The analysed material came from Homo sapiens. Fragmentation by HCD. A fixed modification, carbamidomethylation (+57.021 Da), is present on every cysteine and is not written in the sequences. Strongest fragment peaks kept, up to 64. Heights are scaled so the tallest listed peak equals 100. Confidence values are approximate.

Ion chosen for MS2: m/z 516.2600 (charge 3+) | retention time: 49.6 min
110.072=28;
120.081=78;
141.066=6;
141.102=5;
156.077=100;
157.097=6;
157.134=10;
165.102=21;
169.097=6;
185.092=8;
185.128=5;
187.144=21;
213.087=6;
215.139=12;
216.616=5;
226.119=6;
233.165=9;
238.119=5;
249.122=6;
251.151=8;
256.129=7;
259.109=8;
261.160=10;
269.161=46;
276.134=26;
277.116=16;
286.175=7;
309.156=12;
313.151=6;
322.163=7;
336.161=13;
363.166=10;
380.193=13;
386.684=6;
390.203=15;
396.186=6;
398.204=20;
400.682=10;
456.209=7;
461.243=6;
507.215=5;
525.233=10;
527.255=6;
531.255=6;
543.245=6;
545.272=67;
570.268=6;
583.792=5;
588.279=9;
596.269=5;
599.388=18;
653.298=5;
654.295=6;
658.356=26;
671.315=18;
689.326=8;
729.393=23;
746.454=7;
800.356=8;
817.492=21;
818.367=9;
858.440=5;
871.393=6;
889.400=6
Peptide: FQSPAGTEALFELH
Posterior probability: 0.99
Not ruled out: none
Modified residues: none | Monoisotopic mass: 1545.7464 Da | Source protein: Alpha-1B-glycoprotein (A1BG, P04217) | Taxon: Homo sapiens | Observed mass: 1545.758 Da | Residues whose order the peaks leave open: F1-Q2, P4-A5
Annotation:
  110.072 H immonium
  120.081 F immonium
  141.102 int(PA-CO)
  156.077 y1
  157.097 int(SP-CO)
  157.134 int(AL-CO)
  169.097 int(PA)
  185.092 int(SP)
  185.128 int(AL)
  226.119 int(PAG)
  233.165 int(LF-CO)
  238.119 int(SPA-H2O)
  249.122 int(FE-CO)
  251.151 y2-H2O
  256.129 int(SPA)
  259.109 b2-NH3
  261.160 int(LF)
  269.161 y2
  276.134 b2
  277.116 int(FE)
  313.151 int(QSP)
  363.166 b3
  380.193 y3-H2O
  390.203 int(LFE)
  398.204 y3
  456.209 int(PAGTE)
  461.243 int(EALF)
  531.255 b5
  545.272 y4
  570.268 b6-H2O
  583.792 y11-H2O 2+
  588.279 b6
  658.356 y5
  671.315 b7-H2O
  689.326 b7
  729.393 y6
  800.356 b8-H2O
  818.367 b8
  858.440 y7
  871.393 b9-H2O
  889.400 b9